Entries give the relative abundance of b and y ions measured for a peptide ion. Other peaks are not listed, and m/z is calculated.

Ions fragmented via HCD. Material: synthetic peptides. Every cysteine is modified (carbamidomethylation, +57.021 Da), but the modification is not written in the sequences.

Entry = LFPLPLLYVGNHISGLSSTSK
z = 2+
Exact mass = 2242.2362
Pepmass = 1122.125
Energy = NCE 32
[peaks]
261.160 100% <b2>, 358.213 81% <b3>, 422.225 17% <y4>
471.297 11% <b4>, 509.257 35% <y5>, 622.341 15% <y6>
679.362 24% <y7>, 725.370 11% <y14^2>, 766.394 56% <y8>
781.912 13% <y15^2>, 879.478 36% <y9>, 886.981 56% <y17^2>
992.049 15% <y19^2>, 1016.537 22% <y10>, 1187.601 63% <y12>
1286.670 34% <y13>, 1449.733 46% <y14>, 1562.817 22% <y15>
1675.901 12% <y16>, 1772.954 32% <y17>

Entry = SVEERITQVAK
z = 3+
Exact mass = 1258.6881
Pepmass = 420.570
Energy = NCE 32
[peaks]
147.113 22% <y1>, 159.113 100% <y3^2>, 187.108 9% <b2>
218.150 18% <y2>, 316.150 1% <b3>, 317.218 4% <y3>
408.259 3% <y7^2>, 445.277 1% <y4>, 472.780 10% <y8^2>
537.301 40% <y9^2>, 546.325 3% <y5>, 586.835 5% <y10^2>
659.409 2% <y6>, 714.378 1% <b6>, 943.484 1% <b8>

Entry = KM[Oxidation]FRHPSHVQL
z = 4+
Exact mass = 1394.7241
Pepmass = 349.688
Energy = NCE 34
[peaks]
132.102 96% <y1>, 239.460 5% <b5^3>, 248.648 8% <y4^2>
346.508 13% <b8^3>, 358.687 17% <b5^2>, 407.213 12% <b6^2>
409.219 18% <y7^2>, 423.206 14% <b3>, 423.217 14% <y10^3>
450.729 40% <b7^2>, 519.259 100% <b8^2>, 568.793 11% <b9^2>
716.366 16% <b5>, 900.451 8% <b7>

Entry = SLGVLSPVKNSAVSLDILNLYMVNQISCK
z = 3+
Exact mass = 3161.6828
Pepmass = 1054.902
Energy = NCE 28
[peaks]
147.113 23% <y1>, 201.123 36% <b2>, 258.145 27% <b3>
307.143 34% <y2>, 357.213 39% <b4>, 394.175 100% <y3>
470.297 20% <b5>, 507.260 33% <y4>, 541.814 9% <b11^2>
557.329 17% <b6>, 577.332 10% <b12^2>, 626.867 19% <b13^2>
635.318 18% <y5>, 670.383 13% <b14^2>, 749.361 78% <y6>
753.451 7% <b8>, 784.438 80% <b16^2>, 840.980 18% <b17^2>
848.429 51% <y7>, 897.522 17% <b18^2>, 954.544 14% <b19^2>
979.470 68% <y8>, 1011.086 42% <b20^2>, 1142.533 100% <y9>
1153.658 30% <b12>, 1252.726 33% <b13>, 1255.617 22% <y10>
1369.660 52% <y11>, 1482.744 20% <y12>, 1567.869 19% <b16>